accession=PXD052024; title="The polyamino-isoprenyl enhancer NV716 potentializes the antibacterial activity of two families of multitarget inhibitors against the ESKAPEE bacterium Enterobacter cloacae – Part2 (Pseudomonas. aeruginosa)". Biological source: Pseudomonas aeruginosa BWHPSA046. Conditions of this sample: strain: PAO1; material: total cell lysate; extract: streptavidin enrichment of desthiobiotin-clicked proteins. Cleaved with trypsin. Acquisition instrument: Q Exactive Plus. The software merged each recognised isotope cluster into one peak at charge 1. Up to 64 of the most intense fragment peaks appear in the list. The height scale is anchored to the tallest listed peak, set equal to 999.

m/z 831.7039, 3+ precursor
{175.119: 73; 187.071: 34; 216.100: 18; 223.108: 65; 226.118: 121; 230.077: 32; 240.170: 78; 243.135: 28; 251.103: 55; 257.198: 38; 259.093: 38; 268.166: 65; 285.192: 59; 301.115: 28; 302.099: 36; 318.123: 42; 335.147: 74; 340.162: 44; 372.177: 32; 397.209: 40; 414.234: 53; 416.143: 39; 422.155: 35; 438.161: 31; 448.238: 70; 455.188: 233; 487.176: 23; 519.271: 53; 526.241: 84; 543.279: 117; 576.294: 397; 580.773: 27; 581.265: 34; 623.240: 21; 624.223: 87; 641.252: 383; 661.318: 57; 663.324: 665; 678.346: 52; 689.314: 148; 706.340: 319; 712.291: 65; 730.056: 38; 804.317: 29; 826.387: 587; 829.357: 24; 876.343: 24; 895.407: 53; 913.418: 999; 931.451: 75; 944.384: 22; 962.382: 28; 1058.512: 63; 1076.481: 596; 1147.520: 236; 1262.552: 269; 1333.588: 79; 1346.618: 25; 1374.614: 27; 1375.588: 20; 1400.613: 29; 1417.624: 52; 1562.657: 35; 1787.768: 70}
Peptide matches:
* [Carbamyl]-KLEEYPQNDADAYSYSGALC[Carbamidomethyl]R 65%
* K[Carbamyl]LEEYPQNDADAYSYSGALC[Carbamidomethyl]R 25%
Same sequence; the site is what is uncertain.
Neutral mass: 2492.090 Da
Fragment matches (first sequence):
{175.119: 73 y1; 187.071: 34 int. DA; 216.100: 18 int. SGA; 223.108: 65 int. YS-CO; 226.118: 121 int. PQ; 230.077: 32 int. ND; 240.170: 78 n/a; 243.135: 28 int. LE; 251.103: 55 int. YS; 257.198: 38 a2; 259.093: 38 int. EE; 268.166: 65 b2-NH3; 285.192: 59 b2; 301.115: 28 int. NDA; 302.099: 36 int. DAD; 318.123: 42 y2-NH3; 335.147: 74 y2; 340.162: 44 int. PQN; 372.177: 32 int. LEE; 397.209: 40 b3-NH3; 414.234: 53 b3; 416.143: 39 int. NDAD; 422.155: 35 int. EEY; 438.161: 31 n/a; 448.238: 70 y3; 455.188: 233 int. PQND; 487.176: 23 n/a; 519.271: 53 y4; 526.241: 84 n/a; 543.279: 117 b4; 576.294: 397 y5; 580.773: 27 n/a; 581.265: 34 n/a; 623.240: 21 n/a; 624.223: 87 n/a; 641.252: 383 int. PQNDAD; 661.318: 57 n/a; 663.324: 665 y6; 678.346: 52 a5; 689.314: 148 b5-NH3; 706.340: 319 b5; 712.291: 65 n/a; 730.056: 38 n/a; 804.317: 29 n/a; 826.387: 587 y7; 829.357: 24 n/a; 876.343: 24 n/a; 895.407: 53 y8-H2O; 913.418: 999 y8; 931.451: 75 b7; 944.384: 22 n/a; 962.382: 28 n/a; 1058.512: 63 n/a; 1076.481: 596 y9; 1147.520: 236 y10; 1262.552: 269 y11; 1333.588: 79 y12; 1346.618: 25 n/a; 1374.614: 27 n/a; 1375.588: 20 n/a; 1400.613: 29 n/a; 1417.624: 52 b12; 1562.657: 35 y14; 1787.768: 70 y16}